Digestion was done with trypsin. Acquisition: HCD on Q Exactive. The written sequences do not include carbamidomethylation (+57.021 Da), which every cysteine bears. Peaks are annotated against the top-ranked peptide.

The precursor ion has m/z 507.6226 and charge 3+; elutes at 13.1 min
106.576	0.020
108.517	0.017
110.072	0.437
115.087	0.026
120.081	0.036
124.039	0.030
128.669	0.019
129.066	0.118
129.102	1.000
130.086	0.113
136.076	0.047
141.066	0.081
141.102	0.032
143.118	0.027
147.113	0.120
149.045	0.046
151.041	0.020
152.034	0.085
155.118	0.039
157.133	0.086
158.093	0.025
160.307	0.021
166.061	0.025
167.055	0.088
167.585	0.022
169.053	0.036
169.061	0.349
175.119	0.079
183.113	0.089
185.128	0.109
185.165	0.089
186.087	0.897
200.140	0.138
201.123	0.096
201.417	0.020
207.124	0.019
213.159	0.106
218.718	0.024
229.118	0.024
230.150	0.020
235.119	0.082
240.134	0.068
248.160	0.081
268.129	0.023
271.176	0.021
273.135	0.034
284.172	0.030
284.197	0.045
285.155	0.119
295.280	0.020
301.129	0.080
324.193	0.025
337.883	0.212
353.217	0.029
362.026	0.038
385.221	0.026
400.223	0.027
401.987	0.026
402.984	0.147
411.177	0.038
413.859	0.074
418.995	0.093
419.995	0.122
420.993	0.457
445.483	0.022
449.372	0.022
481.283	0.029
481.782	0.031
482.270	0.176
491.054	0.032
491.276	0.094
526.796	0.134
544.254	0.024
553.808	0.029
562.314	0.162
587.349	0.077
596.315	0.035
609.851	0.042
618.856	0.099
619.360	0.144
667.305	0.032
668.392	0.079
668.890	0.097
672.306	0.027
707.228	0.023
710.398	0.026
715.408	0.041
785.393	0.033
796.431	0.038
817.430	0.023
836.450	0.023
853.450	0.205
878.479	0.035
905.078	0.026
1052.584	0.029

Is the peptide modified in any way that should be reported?
Nope.

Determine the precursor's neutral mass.
First m/z − 1.00728, then × 3: 1519.846 Da.

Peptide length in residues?
15 residues long.

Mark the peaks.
{"110.072": "imm H", "129.102": "y1-H2O", "130.086": "y1-NH3", "147.113": "y1", "158.093": "a2", "169.061": "b2-NH3", "186.087": "b2", "230.150": "y2-H2O", "248.160": "y2", "268.129": "b3-NH3", "271.176": "int AAK", "284.197": "int VLA", "285.155": "b3", "385.221": "y3", "482.270": "y4", "491.276": "y9^2+", "526.796": "y10^2+", "562.314": "y11^2+", "596.315": "y5", "609.851": "y12-H2O^2+", "618.856": "y12^2+", "619.360": "y12^2+ M+1", "668.392": "y13^2+", "668.890": "y13^2+ M+1", "796.431": "y7", "853.450": "y8", "1052.584": "y10"}

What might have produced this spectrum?
GQVLAAKGSINPHTK - secure, 99%

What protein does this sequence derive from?
Elongation factor Tu (tuf, B6ENS0), residues 290 to 304.

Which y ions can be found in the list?
y1, y2, y3, y4, y5, y7, y8, y9, y10, y11, y12 and y13.